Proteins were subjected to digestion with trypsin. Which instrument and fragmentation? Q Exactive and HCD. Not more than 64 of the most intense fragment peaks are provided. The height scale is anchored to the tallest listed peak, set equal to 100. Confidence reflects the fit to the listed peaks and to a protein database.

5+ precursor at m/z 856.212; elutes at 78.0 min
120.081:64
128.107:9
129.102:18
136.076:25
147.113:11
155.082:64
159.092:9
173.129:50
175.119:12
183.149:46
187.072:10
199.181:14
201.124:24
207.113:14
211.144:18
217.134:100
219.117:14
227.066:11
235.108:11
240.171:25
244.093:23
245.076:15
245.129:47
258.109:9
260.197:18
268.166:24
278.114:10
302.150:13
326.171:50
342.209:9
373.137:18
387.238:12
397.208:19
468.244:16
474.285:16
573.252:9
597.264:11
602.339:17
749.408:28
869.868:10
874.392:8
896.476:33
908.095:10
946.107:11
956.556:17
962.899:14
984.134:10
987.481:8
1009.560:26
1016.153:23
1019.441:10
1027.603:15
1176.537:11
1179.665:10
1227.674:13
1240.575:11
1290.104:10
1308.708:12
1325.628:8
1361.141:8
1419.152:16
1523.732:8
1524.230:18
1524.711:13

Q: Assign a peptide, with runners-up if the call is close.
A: {"SLQDEFPGIPFPLDAAVEC[+57.0215]HRGEC[+57.0215]QDEGILFFQGNRK": "high"}

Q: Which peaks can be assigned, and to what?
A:
147.113: y1
474.285: y4
602.339: y5
749.408: y6
896.476: y7
1009.560: y8
1179.665: y10
1308.708: y11
1240.575: y20(2+)
1290.104: y21(2+)
1325.628: y22(2+)
1361.141: y23(2+)
946.107: y24(3+)
1523.732: y26(2+)
1016.153: y26(3+)
201.124: b2
573.252: b5
874.392: b8
987.481: b9
129.102: y1-18
1419.152: b25-17(2+)
173.129: a2
258.109: int. DAA
268.166: int. PGI
302.150: int. FPG
326.171: int. PLD
373.137: int. QDE
397.208: int. PLDA
468.244: int. PLDAA
120.081: immonium F
1524.230: y26(2+) M+1

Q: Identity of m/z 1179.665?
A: At m/z 1179.665: y10, corresponding to the last 10 residues (GILFFQGNRK), charge 1+.

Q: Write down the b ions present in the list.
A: b2, b5, b8 and b9.